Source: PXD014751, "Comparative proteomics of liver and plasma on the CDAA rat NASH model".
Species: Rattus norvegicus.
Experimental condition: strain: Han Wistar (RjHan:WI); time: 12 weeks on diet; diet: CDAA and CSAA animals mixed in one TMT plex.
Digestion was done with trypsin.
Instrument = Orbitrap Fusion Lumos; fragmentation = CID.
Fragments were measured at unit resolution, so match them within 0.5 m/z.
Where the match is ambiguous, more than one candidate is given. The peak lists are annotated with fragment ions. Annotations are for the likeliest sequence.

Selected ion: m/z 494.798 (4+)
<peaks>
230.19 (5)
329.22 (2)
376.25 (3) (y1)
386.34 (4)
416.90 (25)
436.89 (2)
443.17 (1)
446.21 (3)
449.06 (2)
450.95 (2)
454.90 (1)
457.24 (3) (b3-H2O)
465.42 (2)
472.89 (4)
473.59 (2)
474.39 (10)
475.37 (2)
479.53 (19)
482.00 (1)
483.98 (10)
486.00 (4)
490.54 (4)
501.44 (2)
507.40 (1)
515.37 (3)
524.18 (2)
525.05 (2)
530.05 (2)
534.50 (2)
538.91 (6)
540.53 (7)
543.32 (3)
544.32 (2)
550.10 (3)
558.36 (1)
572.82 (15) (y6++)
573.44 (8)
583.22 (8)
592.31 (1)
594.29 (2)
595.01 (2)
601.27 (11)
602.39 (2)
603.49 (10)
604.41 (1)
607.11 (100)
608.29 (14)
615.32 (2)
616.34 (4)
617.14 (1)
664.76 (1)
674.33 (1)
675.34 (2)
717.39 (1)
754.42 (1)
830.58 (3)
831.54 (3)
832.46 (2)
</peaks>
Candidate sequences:
* (tmt)-SASPFNLAEK(tmt)PK(tmt) (90%)
Theoretical neutral mass: 1975.1711 Da | Bonds covered: 2 of 11 | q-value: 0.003 | Neutral mass: 1975.163 Da